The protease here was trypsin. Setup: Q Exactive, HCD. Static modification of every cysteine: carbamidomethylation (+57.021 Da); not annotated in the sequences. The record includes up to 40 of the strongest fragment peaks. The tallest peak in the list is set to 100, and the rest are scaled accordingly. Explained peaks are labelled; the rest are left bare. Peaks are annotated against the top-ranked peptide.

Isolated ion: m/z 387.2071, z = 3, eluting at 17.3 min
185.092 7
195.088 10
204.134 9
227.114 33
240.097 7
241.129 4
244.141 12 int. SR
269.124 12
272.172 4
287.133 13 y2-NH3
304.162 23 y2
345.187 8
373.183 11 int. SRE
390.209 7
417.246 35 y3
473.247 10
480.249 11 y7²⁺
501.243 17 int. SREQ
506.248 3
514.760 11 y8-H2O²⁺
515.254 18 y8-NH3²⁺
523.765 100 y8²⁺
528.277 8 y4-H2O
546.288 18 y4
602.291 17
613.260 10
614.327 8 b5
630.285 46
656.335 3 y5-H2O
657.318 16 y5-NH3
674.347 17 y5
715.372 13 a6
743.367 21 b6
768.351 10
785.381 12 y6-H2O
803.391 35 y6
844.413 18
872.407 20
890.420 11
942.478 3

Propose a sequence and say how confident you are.
ISREQELER
Estimated probability: 99%

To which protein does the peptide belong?
Cilia- and flagella-associated protein 45 (LMXM_10_1150, E9ANC5), residues 392 to 400.

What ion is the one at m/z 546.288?
The ion y4 accounts for m/z 546.288: the last 4 residues (ELER), charge 1+.

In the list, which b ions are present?
b5 and b6.

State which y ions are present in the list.
y2, y3, y4, y5, y6, y7 and y8.